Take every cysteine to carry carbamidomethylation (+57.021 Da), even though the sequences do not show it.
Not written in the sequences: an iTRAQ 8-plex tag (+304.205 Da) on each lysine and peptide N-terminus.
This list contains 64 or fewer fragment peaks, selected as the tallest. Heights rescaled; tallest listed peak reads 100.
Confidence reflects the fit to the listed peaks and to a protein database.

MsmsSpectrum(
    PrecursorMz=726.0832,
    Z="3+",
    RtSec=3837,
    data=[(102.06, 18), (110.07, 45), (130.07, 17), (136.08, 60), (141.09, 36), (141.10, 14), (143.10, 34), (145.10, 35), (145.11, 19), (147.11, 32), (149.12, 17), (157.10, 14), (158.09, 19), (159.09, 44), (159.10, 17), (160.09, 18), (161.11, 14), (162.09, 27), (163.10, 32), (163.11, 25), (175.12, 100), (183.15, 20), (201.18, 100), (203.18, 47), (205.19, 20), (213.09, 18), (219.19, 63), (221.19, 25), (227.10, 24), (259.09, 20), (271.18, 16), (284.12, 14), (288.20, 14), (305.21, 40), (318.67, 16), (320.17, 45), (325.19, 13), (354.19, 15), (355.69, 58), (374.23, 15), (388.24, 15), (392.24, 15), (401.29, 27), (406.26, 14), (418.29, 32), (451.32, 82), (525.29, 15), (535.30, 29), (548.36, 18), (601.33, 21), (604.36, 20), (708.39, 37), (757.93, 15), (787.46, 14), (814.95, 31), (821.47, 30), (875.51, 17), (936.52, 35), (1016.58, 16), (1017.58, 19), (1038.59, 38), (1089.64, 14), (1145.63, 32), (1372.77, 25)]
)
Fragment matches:
* 102.06 = immonium E
* 158.09 = y1-NH3
* 175.12 = y1
* 271.18 = y2-NH3
* 284.12 = internal PGE
* 288.20 = y2
* 401.29 = y3
* 406.26 = b1
* 535.30 = b2
* 601.33 = y10-NH3 2+
* 708.39 = b10 2+
* 757.93 = b11 2+
* 787.46 = b4-NH3
* 814.95 = b12 2+
* 821.47 = y14 2+
* 875.51 = y7
* 936.52 = b14-NH3 2+
* 1089.64 = y9
* 1372.77 = y12
Proposed sequence: TELRPGETLNVNFLLR
Est. probability: 99%
Elemental formula: C90[13C]7H162N27[15N]O28 | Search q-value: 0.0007 | Source protein: Complement C3 (C3, P01024) | Position in protein: 463-478 | Order taken from the database: L3-R4, P5-E7, T8-L9

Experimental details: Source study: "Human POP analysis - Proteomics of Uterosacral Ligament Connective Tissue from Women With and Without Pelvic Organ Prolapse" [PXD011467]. Biological source: Homo sapiens. enzyme=trypsin. MS/MS acquired on Q Exactive.